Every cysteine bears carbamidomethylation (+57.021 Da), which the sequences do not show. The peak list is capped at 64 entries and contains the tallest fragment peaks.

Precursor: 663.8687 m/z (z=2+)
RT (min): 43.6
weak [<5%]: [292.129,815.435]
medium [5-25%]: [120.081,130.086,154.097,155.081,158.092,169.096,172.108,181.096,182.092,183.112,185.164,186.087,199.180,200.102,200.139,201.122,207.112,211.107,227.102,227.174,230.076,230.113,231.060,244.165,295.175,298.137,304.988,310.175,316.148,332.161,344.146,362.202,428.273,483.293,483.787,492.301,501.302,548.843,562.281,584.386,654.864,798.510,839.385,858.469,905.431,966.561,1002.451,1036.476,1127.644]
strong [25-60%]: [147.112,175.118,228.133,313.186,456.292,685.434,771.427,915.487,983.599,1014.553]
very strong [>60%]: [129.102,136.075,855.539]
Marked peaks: y_1 +R = 175.118, y_7 = 771.427, y_8 +S = 858.469, y_9 +G = 915.487, y_10 +V = 1014.553, y_11 +L = 1127.644, b_2 +QA = 200.102, b_3 +L = 313.186, y_1-NH3 = 158.092, b_2-H2O = 182.092, b_3-H2O = 295.175, a_2 = 172.108, prec-H2O^2 = 654.864
Match: QALVGSPATVVER (near certain, 99%)
Precursor mass error: -5.6 ppm | Share of listed intensity explained: 24% | Measured neutral mass: 1325.723 Da

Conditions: The sample under study is from Mus musculus. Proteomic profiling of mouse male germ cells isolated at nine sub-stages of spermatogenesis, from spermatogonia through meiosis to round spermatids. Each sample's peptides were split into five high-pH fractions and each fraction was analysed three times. Proteins were cut into peptides with trypsin. Acquisition: HCD on Q Exactive HF.